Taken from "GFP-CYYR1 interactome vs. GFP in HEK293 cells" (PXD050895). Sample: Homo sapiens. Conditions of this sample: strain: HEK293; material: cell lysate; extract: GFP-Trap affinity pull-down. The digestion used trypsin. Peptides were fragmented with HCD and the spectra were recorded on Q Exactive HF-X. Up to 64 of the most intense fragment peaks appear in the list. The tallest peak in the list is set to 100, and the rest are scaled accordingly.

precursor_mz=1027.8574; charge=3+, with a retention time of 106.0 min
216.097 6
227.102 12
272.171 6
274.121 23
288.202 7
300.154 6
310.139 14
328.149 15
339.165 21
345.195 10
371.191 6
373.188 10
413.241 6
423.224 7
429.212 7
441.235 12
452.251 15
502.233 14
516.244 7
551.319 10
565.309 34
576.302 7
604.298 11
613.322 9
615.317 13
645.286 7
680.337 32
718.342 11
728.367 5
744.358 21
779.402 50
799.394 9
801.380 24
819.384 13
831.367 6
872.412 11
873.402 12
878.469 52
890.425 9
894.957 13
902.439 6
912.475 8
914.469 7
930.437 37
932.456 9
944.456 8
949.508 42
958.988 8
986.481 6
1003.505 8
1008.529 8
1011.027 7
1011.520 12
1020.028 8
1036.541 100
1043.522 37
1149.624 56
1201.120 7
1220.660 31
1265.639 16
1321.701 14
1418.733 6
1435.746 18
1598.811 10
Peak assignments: 288.202 y2, 565.309 y4, 680.337 y5, 779.402 y6, 878.469 y7, 949.508 y8, 1036.541 y9, 1149.624 y10, 1220.660 y11, 1321.701 y12, 1435.746 y13, 1598.811 y14, 1020.028 y18++, 274.121 b3, 373.188 b4, 502.233 b5, 615.317 b6, 744.358 b7, 930.437 b8, 1043.522 b9, 1418.733 y13-NH3, 1011.027 y18-H2O++, 1011.520 y18-NH3++, 345.195 a4, 902.439 a8, 216.097 int(NT), 227.102 int(PE), 300.154 int(AVE), 310.139 int(PET-H2O), 328.149 int(PET), 371.191 int(AAVE), 413.241 int(AVEL), 429.212 int(LEW), 441.235 int(IPET), 604.298 int(PETLY), 718.342 int(PETLYN)
Top hit: MAAVELEWIPETLYNTAISAVVDNYIR (99%)
Mods: none
Formula: C140H217N33O43S
Calculated mass: 3080.5529 Da
Precursor error: -0.8 ppm
Source protein: Amyloid protein-binding protein 2 (APPBP2, Q92624)
Taxon: Homo sapiens
Neutral mass: 3080.550 Da
Order taken from the database: M1-A3, P10-L13, N24-Y25, I26-R27